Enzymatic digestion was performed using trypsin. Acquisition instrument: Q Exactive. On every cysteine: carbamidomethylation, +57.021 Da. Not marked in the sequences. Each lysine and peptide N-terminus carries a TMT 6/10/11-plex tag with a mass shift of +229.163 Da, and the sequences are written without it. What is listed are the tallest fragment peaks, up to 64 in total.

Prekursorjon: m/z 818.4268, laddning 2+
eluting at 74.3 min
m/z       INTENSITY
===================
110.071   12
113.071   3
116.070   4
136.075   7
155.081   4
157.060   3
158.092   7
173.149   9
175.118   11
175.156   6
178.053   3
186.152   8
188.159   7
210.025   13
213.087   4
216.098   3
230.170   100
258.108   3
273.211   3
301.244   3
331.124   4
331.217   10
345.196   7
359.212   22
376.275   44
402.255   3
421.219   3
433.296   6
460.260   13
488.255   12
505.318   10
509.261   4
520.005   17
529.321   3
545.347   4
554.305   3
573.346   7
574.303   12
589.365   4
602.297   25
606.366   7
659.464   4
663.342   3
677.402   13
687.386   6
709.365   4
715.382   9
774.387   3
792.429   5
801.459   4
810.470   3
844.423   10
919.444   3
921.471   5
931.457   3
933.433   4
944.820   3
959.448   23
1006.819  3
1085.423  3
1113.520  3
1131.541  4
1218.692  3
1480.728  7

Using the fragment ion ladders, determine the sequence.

From precursor m/z 818.4268 and charge 2+, the neutral mass comes to 1634.839 Da.

Stepping through the y ions from the C-terminus, beginning from water plus a proton (19.018):
y1 376.275: +357.257 = K(+229.16)
y2 505.318: +129.043 = E
y3 606.366: +101.048 = T
y4 677.402: +71.036 = A
y5 792.429: +115.027 = D
y6 921.471: +129.042 = E
Remaining mass between the last y ion and MH+: 714.38 = an unread stretch

b series, read from the N-terminus, starting from a proton (1.007):
b1 359.212: +358.205 = E with the terminal +229.16
b2 488.255: +129.043 = E
b3 602.297: +114.042 = N
b4 715.382: +113.085 = L/I
b5 844.423: +129.041 = E
b6 959.448: +115.025 = D
b8 1131.541: +172.093 = a gap that fits A + T (order open)
Difference between MH+ less water and the last b ion: 486.29 = a gap that fits E + K(+229.16) (order open)

Peptide match EENIEDATEK; calc. mass 1634.840 Da. The steps do not tell L from I, so the letters chosen there are not shown by the ladders.

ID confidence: 99%
Peak assignments:
ion	m/z
tag ion	230.170
a1	331.217
b1	359.212
y1	376.275
a2	460.260
b2	488.255
y2	505.318
a3	574.303
b3	602.297
y3	606.366
y4	677.402
a4	687.386
b4	715.382
y5	792.429
b5	844.423
y6	921.471
a6	931.457
b6	959.448
b8-H2O	1113.520
b8	1131.541